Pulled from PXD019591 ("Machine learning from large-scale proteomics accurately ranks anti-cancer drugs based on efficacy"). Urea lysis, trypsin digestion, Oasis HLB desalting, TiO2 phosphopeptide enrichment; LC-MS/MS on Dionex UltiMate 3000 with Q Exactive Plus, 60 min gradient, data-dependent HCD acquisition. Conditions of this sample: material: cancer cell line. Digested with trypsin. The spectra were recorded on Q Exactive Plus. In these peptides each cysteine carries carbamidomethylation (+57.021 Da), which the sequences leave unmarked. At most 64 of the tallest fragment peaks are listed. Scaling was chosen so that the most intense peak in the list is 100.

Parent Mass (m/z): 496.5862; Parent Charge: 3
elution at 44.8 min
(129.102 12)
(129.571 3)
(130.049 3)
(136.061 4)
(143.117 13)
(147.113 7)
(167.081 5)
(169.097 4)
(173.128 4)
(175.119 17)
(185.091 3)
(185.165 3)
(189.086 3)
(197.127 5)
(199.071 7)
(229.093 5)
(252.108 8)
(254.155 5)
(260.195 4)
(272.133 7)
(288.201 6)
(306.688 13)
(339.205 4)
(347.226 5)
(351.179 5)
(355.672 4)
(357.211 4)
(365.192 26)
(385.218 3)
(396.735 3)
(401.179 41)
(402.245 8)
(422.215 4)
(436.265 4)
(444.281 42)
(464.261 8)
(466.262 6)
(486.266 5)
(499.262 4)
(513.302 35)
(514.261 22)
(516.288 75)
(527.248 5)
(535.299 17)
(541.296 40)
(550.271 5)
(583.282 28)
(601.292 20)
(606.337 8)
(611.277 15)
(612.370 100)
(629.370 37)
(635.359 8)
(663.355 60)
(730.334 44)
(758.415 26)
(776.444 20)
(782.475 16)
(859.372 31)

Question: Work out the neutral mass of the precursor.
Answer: A neutral mass of 1486.737 Da follows from (m/z − 1.00728) × 3.

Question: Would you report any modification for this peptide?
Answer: Modifications to report: none.

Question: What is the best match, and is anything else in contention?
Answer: RDELSEEINNLR
Probability correct: 0.99

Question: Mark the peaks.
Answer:
| m/z | ion |
|---|---|
| 516.288 | y4 |
| 730.334 | b6 |
| 401.179 | b3 |
| 629.370 | y5 |
| 859.372 | b7 |
| 583.282 | b5-H2O |
| 758.415 | y6 |
| 514.261 | b4 |
| 601.292 | b5 |
| 175.119 | y1 |
| 402.245 | y3 |
| 272.133 | b2 |
| 288.201 | y2 |
| 486.266 | a4 |
| 499.262 | y4-NH3 |
| 385.218 | y3-NH3 |

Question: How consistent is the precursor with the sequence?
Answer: The m/z calculates to 496.5865, so the error is -0.5 ppm.

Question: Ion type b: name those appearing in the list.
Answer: b2, b3, b4, b5, b6 and b7.

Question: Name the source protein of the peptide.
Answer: Retrotransposon-derived protein PEG10 (PEG10, Q86TG7), residues 6 to 17.